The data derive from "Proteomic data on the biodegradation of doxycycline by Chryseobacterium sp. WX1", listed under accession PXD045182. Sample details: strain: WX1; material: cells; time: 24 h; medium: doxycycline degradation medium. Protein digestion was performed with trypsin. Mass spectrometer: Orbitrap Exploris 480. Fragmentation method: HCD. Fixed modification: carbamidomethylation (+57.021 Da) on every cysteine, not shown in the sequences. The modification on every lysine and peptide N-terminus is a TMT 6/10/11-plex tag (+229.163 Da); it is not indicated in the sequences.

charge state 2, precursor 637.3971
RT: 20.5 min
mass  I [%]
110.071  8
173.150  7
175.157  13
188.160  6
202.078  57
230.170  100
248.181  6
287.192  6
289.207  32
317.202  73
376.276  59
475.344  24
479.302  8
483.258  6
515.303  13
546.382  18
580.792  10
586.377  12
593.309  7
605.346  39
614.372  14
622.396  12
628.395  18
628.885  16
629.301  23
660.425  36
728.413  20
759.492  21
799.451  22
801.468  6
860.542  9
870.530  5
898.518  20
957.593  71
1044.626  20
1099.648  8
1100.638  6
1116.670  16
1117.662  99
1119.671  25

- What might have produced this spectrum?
  1. SPTVNAVK (99%)

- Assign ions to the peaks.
  376.276 y1, 475.344 y2, 546.382 y3, 660.425 y4, 759.492 y5, 860.542 y6, 957.593 y7, 479.302 y7^2+, 317.202 b1, 515.303 b3, 614.372 b4, 728.413 b5, 799.451 b6, 898.518 b7, 289.207 a1, 586.377 a4, 870.530 a7, 628.395 precursor-H2O^2+, 628.885 precursor-NH3^2+, 483.258 int PTVNA, 230.170 whole tag

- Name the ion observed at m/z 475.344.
  The identity of the m/z 475.344 peak is y2: the last 2 residues (VK), charge 1+.

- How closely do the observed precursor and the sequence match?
  Theoretical m/z = 637.3976, thus error = -0.9 ppm.